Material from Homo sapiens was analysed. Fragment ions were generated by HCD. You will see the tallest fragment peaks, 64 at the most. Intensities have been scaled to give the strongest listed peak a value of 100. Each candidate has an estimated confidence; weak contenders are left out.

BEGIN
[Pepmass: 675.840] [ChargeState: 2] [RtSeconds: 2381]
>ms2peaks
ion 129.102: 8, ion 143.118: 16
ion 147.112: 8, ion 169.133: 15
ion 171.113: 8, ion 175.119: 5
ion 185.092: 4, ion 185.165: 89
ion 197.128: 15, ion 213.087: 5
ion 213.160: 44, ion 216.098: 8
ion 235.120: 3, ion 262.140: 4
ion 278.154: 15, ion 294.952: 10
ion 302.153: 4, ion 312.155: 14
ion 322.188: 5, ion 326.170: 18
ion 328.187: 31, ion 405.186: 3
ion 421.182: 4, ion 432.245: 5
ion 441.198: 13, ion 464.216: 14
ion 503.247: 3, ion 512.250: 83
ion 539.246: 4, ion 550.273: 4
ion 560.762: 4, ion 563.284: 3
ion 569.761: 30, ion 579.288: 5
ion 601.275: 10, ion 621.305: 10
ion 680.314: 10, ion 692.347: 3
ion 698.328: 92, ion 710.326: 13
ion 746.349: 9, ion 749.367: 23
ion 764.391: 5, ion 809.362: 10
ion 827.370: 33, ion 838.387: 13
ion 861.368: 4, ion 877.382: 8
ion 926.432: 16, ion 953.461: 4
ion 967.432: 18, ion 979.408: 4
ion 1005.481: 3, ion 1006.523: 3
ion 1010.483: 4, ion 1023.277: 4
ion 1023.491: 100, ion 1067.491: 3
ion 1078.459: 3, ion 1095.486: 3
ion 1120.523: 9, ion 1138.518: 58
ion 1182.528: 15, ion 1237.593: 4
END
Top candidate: IVDPVEPHGEMK, probability 0.99
Monoisotopic mass: 1349.6649 Da; Share of listed intensity explained: 76%; Backbone bonds with an ion: 10 of 11; Protein's organism: Homo sapiens; Precursor neutral mass: 1349.665 Da
Ion assignments: 147.112 -> y1 | 278.154 -> y2 | 464.216 -> y4 | 601.275 -> y5 | 698.328 -> y6 | 827.370 -> y7 | 926.432 -> y8 | 1023.491 -> y9 | 512.250 -> y9^2 | 1138.518 -> y10 | 569.761 -> y10^2 | 1237.593 -> y11 | 213.160 -> b2 | 328.187 -> b3 | 129.102 -> y1-H2O | 680.314 -> y6-H2O | 809.362 -> y7-H2O | 405.186 -> y7-H2O^2 | 1005.481 -> y9-H2O | 503.247 -> y9-H2O^2 | 560.762 -> y10-H2O^2 | 185.165 -> a2 | 169.133 -> internal PV-CO | 185.092 -> internal DP-CO | 197.128 -> internal PV | 213.087 -> internal DP | 235.120 -> internal PH | 312.155 -> internal VDP | 326.170 -> internal PVE | 421.182 -> internal EPHG | 441.198 -> internal DPVE